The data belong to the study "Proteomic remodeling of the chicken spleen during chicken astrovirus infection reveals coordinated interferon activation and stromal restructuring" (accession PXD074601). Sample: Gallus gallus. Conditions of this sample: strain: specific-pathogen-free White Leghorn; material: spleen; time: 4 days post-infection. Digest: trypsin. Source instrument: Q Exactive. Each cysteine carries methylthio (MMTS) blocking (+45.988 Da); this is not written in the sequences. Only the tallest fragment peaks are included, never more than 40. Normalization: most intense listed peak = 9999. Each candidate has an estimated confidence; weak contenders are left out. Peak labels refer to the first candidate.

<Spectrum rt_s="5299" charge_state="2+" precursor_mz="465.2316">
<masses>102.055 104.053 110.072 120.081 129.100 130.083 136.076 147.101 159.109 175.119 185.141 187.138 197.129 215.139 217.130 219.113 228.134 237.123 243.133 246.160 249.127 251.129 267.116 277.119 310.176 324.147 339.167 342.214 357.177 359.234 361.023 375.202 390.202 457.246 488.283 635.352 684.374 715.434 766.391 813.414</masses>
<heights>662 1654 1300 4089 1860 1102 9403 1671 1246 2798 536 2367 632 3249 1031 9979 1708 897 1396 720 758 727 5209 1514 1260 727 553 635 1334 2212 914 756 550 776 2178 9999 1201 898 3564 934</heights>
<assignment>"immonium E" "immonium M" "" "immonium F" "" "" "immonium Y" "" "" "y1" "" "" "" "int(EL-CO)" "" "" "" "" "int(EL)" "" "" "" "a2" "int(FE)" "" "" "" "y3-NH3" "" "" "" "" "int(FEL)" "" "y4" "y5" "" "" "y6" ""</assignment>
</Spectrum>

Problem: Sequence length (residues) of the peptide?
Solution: Its length is 7 residues.

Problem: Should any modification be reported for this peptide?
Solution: No, none.

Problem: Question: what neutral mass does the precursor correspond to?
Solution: Computed: 928.449 Da. Method: (m/z − 1.00728) × 2.

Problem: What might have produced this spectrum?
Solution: YMFELAR [confident, 99%]